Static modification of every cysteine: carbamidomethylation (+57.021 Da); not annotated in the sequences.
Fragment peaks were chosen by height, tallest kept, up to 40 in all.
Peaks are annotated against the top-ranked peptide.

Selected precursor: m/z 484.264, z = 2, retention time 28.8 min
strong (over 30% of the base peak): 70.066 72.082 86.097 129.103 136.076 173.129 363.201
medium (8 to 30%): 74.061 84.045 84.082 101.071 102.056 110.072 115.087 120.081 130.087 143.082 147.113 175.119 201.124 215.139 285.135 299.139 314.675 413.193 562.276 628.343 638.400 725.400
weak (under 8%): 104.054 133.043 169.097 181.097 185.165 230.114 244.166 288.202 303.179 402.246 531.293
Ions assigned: 175.119 (y_1 +R); 288.202 (y_2 +L); 531.293 (y_5 +GGE); 628.343 (y_6 +P); 314.675 (y_6++); 725.400 (y_7 +P); 363.201 (y_7++); 102.056 (a_1); 215.139 (a_2); 70.066 (immonium P); 84.045 (immonium E-H2O); 86.097 (immonium L/I)
First choice: ELPPGGELR
P(correct): 0.99
Modifications: none
Cleavages seen: 5 of 8
Taxon: Myxococcus xanthus
Observed mass: 966.513 Da

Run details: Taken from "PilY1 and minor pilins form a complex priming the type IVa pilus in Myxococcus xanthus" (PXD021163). Source species: Myxococcus xanthus DK 1622. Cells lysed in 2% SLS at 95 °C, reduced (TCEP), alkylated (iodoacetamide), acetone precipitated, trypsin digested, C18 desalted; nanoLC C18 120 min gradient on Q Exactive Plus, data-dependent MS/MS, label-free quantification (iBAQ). Recorded for this sample: strain: DK1622 derivative. Cleavage enzyme: trypsin.